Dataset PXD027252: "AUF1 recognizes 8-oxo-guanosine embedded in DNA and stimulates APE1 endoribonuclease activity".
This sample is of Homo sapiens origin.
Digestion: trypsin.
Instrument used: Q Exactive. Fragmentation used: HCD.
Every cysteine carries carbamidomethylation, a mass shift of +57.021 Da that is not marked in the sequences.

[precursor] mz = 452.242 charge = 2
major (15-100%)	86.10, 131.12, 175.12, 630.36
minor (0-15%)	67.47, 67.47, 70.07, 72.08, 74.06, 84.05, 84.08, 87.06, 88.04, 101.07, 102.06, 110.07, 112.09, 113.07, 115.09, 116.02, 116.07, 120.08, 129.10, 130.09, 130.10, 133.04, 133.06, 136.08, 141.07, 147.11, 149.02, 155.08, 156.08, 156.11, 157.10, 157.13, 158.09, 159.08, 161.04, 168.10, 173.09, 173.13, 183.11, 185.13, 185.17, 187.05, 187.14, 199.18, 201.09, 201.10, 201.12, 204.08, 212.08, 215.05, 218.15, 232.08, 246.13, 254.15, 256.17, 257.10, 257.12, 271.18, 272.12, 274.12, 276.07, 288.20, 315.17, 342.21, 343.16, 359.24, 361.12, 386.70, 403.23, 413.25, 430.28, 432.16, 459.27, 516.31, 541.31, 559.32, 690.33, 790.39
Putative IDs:
1) LCAEAALR (99%)
Monoisotopic mass: 902.4644 Da; Share of listed intensity explained: 62%; Bonds covered: 7 of 7; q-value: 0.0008; From protein: Proliferation-associated protein 2G4 (PA2G4, Q9UQ80); Species: Homo sapiens; Specificity: one end was not made by the enzyme
Peak identities:
84.05 → immonium E-H2O
86.10 → immonium L/I
102.06 → immonium E
112.09 → immonium R-NH3
133.04 → immonium C(cam)
157.13 → internal-AL-CO
158.09 → y1-NH3
173.09 → internal-AE-CO
175.12 → y1
185.13 → internal-AL
201.09 → internal-AE
204.08 → internal-CA-CO
232.08 → internal-CA
246.13 → a2
256.17 → internal-AAL
271.18 → y2-NH3
272.12 → internal-AEA
274.12 → b2
288.20 → y2
342.21 → y3-NH3
343.16 → internal-AEAA
359.24 → y3
361.12 → internal-CAE
386.70 → y7-H2O 2+
413.25 → y4-NH3
430.28 → y4
432.16 → internal-CAEA
541.31 → y5-H2O
559.32 → y5
630.36 → y6
790.39 → y7